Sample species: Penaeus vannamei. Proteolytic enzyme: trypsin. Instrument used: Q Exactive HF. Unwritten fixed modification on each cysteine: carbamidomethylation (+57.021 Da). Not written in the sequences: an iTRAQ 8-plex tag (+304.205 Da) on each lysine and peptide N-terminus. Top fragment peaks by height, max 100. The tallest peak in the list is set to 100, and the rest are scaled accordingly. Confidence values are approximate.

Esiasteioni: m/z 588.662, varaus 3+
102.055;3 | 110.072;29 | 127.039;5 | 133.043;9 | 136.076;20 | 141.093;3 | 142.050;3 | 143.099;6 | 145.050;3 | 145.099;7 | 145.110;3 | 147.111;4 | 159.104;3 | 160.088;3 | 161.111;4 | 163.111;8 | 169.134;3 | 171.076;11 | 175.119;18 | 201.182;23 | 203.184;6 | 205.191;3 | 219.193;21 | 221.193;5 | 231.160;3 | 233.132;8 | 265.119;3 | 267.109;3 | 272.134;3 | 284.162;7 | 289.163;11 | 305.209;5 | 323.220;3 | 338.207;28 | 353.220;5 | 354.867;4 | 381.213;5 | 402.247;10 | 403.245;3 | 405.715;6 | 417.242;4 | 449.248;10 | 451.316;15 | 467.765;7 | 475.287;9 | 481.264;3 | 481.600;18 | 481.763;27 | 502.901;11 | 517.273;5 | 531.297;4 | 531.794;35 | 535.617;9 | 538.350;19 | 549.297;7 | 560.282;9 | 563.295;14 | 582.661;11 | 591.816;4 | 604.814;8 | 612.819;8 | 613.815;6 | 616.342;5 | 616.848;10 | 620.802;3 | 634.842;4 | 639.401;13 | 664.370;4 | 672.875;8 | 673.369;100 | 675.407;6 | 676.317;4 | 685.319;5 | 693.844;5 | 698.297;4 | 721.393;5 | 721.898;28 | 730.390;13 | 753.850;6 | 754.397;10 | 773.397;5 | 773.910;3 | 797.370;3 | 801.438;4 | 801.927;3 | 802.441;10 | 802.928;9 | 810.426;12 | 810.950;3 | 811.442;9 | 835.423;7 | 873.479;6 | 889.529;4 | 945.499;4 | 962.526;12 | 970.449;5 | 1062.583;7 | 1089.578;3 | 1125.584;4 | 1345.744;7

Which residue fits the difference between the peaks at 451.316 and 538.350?
They sit 87.034 apart, and that matches serine (S) (residue mass 87.032).

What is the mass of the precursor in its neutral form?
From (m/z − 1.00728) × 3 we get 1762.964 Da.

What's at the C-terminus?
Lysine, i.e. K.

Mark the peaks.
- y1 +K, 451.316
- y2 +S, 538.350
- y3 +T, 639.401
- y7, 1089.578
- b1^2 +R, 231.160
- b3 +VD, 675.407
- b3^2, 338.207
- b5^2 +GT, 417.242
- b6 +E, 962.526
- b6^2, 481.763
- b7 +Y, 1125.584
- b7^2, 563.295
- b8^2 +T, 613.815
- b6-NH3, 945.499
- b8-H2O^2, 604.814
- parent-H2O^3, 582.661
- imm E, 102.055
- imm Y, 136.076

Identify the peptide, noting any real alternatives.
- RVDGTEYTSK [almost certain, 99%]

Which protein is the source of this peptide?
Smoothelin domain-containing protein (C7M84_000069, A0A3R7PSG3), residues 962 to 971.

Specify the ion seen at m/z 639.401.
m/z 639.401: y3, the last 3 residues (TSK), charge 1+.

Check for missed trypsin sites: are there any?
It contains 1, located after R1.